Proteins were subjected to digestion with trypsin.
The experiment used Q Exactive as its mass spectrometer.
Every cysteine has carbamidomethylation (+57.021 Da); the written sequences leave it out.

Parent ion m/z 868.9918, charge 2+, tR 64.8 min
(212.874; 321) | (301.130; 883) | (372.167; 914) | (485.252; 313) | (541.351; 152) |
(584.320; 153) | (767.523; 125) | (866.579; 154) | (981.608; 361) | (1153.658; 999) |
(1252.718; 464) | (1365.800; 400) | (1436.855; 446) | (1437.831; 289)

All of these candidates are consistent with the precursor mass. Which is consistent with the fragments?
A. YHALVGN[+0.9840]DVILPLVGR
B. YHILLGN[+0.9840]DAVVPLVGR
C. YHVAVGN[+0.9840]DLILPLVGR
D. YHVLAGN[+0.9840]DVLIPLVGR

Option A.

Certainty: secure, 98%
Annotated peaks: y11 = 1153.658, b3 = 372.167, b2 = 301.130, y12 = 1252.718, y14 = 1436.855, y13 = 1365.800, y9 = 981.608, b4 = 485.252, y8 = 866.579, b5 = 584.320, y5 = 541.351, y7 = 767.523